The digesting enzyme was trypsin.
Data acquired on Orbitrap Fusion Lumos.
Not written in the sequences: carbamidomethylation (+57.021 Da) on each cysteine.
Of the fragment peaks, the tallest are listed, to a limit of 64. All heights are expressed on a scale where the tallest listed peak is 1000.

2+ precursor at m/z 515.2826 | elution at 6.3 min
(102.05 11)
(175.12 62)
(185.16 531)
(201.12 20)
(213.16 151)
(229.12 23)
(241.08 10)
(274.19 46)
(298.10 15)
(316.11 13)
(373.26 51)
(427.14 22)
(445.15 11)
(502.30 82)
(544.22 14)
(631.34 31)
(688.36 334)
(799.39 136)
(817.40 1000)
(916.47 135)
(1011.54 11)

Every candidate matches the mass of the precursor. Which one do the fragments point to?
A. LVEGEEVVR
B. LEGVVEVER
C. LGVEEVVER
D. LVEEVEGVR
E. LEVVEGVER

Answer: A
Tally of matched b and y ions: 9 for A, 3 for B, 4 for C, 6 for D and 3 for E.

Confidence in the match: 0.99
Annotation: {"102.05": "Imm-E", "175.12": "y1", "185.16": "a2", "201.12": "VE-CO internal", "213.16": "b2", "229.12": "VE internal", "274.19": "y2", "298.10": "EGE-H2O internal", "316.11": "EGE internal", "373.26": "y3", "445.15": "EGEE internal", "502.30": "y4", "631.34": "y5", "688.36": "y6", "799.39": "y7-H2O", "817.40": "y7", "916.47": "y8"}